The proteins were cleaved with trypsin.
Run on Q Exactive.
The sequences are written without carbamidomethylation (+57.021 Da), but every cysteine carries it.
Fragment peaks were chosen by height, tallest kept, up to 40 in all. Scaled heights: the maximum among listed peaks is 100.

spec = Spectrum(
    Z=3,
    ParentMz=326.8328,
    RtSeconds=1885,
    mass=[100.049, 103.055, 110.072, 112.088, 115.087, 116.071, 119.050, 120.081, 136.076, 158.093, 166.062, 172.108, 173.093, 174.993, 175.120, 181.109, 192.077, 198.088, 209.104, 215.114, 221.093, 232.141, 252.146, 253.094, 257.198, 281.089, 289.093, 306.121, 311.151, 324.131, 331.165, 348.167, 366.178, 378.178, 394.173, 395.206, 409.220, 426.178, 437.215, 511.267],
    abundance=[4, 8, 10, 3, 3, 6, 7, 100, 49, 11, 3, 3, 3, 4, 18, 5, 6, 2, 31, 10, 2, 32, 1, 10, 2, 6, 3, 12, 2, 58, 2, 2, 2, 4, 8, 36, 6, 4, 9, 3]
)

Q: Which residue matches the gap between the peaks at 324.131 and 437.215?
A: Gap: 113.084 | Match: leucine or isoleucine (L/I) | Residue mass: 113.084

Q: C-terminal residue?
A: The residue is arginine (R).

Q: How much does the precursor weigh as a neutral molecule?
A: Subtract 1.00728 from the m/z and multiply the result by 3: 977.477 Da.

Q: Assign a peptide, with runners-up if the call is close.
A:
1. AHDLFYGR	0.99

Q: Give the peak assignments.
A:
imm F: 120.081
b3: 324.131
imm Y: 136.076
y3: 395.206
y2: 232.141
b2: 209.104
y1: 175.120
b3-H2O: 306.121
y1-NH3: 158.093
y2-NH3: 215.114
int HD: 253.094
imm H: 110.072
b4: 437.215
a4: 409.220
a2: 181.109
y3-NH3: 378.178
imm R-NH3: 112.088
int HDL: 366.178
int YG: 221.093

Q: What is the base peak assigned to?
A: Identity of m/z 120.081: imm F - the immonium ion of phenylalanine.

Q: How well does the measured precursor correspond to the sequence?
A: +4.7 ppm, based on a calculated m/z of 326.8312.

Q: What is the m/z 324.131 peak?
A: m/z 324.131 is assigned as b3, that is, the first 3 residues (AHD), charge 1+.

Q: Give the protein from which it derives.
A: Large ribosomal subunit protein uL4 (rplD, A0A0B7H216, Treponema phagedenis), residues 182 to 189; it is shared, with other genes numbering 3.